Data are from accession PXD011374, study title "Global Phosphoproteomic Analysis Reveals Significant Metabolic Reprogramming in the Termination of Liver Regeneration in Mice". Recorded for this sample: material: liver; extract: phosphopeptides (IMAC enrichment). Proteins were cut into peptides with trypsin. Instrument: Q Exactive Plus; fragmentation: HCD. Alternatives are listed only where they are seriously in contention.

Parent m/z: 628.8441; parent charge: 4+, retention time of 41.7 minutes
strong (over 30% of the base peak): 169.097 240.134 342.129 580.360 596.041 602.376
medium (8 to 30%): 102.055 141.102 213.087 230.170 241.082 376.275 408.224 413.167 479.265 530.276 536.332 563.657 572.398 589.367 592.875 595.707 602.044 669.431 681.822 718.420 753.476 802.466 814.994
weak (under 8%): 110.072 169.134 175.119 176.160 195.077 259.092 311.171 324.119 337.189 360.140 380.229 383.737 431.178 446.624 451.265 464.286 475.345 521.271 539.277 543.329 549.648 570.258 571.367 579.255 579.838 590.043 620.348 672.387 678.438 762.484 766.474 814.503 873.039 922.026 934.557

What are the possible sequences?
(ac)-SETAPAAPAAPAPVEK(tmt)T(ph)PVK(tmt) (99%)

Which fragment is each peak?
a1	102.06
cleaved tag	230.17
internal-APA	240.13
b2-H2O	241.08
b2	259.09
internal-APAA	311.17
internal-PAAP	337.19
b3-H2O	342.13
b3	360.14
y1	376.28
internal-PAAPA	408.22
b4-H2O	413.17
b4	431.18
y2	475.35
internal-PAAPAA	479.27
y6-H3PO4++	571.37
y3	572.40
y8-H3PO4++	669.43
y8++	718.42
y10-H3PO4++	753.48
y10++	802.47
y13-H3PO4++	873.04
y13++	922.03